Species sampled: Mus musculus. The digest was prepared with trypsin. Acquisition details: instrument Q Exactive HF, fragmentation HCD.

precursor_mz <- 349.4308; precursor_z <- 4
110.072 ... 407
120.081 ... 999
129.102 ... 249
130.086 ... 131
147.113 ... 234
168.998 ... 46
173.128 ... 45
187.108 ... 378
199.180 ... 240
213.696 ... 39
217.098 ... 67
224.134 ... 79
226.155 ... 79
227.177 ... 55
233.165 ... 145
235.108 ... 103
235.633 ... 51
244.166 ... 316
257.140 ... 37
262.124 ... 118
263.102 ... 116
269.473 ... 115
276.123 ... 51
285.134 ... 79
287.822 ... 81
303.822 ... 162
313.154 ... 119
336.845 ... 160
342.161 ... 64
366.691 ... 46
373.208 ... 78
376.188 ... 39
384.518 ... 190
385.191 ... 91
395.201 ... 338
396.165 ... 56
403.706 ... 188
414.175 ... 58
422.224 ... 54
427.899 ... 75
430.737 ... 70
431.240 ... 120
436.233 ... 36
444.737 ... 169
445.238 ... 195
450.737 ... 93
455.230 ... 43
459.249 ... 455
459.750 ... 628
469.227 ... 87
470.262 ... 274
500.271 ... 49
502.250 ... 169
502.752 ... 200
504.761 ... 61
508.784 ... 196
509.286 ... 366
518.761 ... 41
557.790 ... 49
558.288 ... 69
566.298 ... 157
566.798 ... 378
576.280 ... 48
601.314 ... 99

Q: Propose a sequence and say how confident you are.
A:
- HFEHVRMVDPK (0.99)

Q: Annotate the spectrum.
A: [(110.072, "imm. H"), (120.081, "imm. F"), (129.102, "y1-H2O+"), (130.086, "y1-NH3+"), (147.113, "y1+"), (226.155, "y2-H2O+"), (244.166, "y2+"), (257.140, "a2+"), (269.473, "b6+++"), (276.123, "b4++"), (285.134, "b2+"), (313.154, "b7+++"), (342.161, "y3-NH3+"), (373.208, "y6++"), (384.518, "b9+++"), (396.165, "b3-H2O+"), (403.706, "b6++"), (414.175, "b3+"), (469.227, "b7++"), (518.761, "b8++"), (576.280, "b9++")]